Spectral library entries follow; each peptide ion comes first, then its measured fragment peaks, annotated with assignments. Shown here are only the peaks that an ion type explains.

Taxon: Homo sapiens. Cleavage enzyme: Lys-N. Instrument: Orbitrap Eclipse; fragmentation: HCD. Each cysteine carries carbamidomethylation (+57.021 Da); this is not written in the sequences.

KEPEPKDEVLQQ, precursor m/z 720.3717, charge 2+
```
130.0497 <34> "y(1)-NH3",
147.0766 <60> "y(1)",
226.1553 <18> "int(PK)",
227.1023 <35> "int(EP)",
240.1328 <84> "b(2)-H2O",
242.1494 <26> "int(LQ)",
257.1237 <58> "y(2)-H2O",
258.1082 <57> "y(2)-NH3",
258.1443 <27> "b(2)",
275.1358 <29> "y(2)",
484.2390 <34> "b(4)",
569.2958 <34> "int(PKDEV)",
583.3010 <28> "b(10)++",
591.8127 <28> "y(10)++",
647.3411 <14> "b(11)++",
682.3734 <56> "int(PKDEVL)",
824.4084 <15> "b(7)",
939.4833 <22> "y(8)-NH3",
953.4748 <19> "b(8)",
956.5009 <58> "y(8)",
1052.5238 <33> "b(9)",
1165.6003 <96> "b(10)",
1182.6029 <100> "y(10)",
1293.6715 <40> "b(11)"
```
ID confidence: 99%